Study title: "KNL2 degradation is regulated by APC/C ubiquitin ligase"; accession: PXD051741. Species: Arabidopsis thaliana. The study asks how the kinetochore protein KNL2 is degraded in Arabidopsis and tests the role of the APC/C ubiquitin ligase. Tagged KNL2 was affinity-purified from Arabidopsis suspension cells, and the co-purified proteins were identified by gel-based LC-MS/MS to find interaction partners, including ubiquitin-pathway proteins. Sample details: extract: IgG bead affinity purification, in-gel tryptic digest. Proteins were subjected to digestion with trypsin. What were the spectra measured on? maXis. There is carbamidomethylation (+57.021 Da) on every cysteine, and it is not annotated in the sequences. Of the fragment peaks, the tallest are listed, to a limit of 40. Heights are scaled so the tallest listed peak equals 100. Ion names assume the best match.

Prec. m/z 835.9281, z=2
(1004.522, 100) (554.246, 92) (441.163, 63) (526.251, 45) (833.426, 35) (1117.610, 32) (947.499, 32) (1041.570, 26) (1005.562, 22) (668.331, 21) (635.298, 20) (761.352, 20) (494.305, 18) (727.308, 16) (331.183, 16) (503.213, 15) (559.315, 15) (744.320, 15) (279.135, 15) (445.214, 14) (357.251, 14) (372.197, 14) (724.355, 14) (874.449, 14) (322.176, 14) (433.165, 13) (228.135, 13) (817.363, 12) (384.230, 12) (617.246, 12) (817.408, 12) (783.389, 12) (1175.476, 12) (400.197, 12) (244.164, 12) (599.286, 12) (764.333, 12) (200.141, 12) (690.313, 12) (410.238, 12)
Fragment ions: 244.164 -> y2 +PK, 357.251 -> y3 +L, 494.305 -> y4 +H, 947.499 -> y8, 1004.522 -> y9 +G, 1117.610 -> y10 +L, 559.315 -> y10²⁺, 441.163 -> b4, 554.246 -> b5 +L, 724.355 -> b7 +LG, 833.426 -> y7-NH3, 526.251 -> a5
Match: (-17.03)-QDVDLLGPNNQHLPK
How sure: firm
Could also be: none in contention
Modifications: cyclisation to pyroglutamate on the N-terminus
Molecular formula: C73H115N21O24
Calculated monoisotopic mass: 1669.8424 Da
Precursor error: -0.4 ppm
Matched intensity: 53%
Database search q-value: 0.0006
Residues the ladder does not order: Q1-D4, P8-Q11, P14-K15